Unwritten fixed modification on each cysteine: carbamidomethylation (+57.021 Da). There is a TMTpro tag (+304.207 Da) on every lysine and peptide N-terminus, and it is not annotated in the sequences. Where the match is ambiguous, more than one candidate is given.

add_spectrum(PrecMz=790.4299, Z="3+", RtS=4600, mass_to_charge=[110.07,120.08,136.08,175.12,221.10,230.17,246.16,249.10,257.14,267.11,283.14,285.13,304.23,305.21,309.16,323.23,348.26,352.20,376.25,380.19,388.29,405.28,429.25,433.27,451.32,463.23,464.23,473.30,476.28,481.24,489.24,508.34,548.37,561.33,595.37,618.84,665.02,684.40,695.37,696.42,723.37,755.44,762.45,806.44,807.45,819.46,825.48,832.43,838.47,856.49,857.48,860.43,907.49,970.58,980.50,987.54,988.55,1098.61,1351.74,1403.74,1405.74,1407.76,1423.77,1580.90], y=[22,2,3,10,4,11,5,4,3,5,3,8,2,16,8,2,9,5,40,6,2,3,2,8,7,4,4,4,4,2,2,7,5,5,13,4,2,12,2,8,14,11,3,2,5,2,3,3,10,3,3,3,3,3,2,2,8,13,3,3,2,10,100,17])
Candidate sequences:
1) APPNATLEHFYQTSGK (confidence 99%)
Chemical formula: C95[13C]14H167N23[15N]4O31; Matched intensity: 41%; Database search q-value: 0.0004; Protein match: Ceramide synthase 2 (Cers2, Q924Z4); Species: Mus musculus; Neutral mass: 2368.268 Da; Order taken from the database: P3-N4, L7-E8, H9-F10, Y11-Q12
Peak identities: {"110.07": "H immonium", "120.08": "F immonium", "136.08": "Y immonium", "283.14": "int. PNA", "305.21": "tag ion", "309.16": "int. PPN", "348.26": "a1", "376.25": "b1", "380.19": "int. LEH", "451.32": "y1", "473.30": "b2", "481.24": "int. TLEH", "508.34": "y2", "595.37": "y3", "684.40": "b4", "696.42": "y4", "755.44": "b5", "807.45": "y5-17", "838.47": "b6-18", "856.49": "b6", "987.54": "y6", "1098.61": "b8"}

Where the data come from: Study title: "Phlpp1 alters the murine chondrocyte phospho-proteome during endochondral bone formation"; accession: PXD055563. Organism of origin: Mus musculus. Conditions of this sample: material: chondrocytes; extract: total protein (unenriched); fraction: 08. Proteins were digested with trypsin. Instrument of acquisition: Orbitrap Fusion Lumos.